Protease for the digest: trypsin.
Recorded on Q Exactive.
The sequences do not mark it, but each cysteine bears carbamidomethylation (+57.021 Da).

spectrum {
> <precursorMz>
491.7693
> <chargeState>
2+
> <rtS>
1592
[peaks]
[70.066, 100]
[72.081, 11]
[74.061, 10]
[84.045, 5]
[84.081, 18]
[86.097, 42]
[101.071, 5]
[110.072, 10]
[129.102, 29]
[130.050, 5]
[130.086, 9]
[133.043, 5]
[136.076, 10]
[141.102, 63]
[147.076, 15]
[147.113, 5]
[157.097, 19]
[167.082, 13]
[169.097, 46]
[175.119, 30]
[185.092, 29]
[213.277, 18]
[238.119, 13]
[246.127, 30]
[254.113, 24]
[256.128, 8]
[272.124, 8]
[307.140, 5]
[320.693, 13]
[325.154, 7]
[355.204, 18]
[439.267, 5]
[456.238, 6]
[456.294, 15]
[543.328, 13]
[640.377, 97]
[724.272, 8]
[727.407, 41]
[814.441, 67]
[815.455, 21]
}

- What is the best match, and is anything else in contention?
  APSSPSPALR
Assignment confidence: high, 99%
Also possible: none close

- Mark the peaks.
  y1 at 175.119, y4 at 456.294, y5 at 543.328, y6 at 640.377, y6(2+) at 320.693, y7 at 727.407, y8 at 814.441, b2 at 169.097, b3 at 256.128, y4-NH3 at 439.267, y7-H2O(2+) at 355.204, b3-H2O at 238.119, b4-H2O at 325.154, a2 at 141.102, internal PS-CO at 157.097, internal PS-H2O at 167.082, internal PS at 185.092, internal PSS-H2O at 254.113, internal PSS at 272.124, imm P at 70.066, imm L/I at 86.097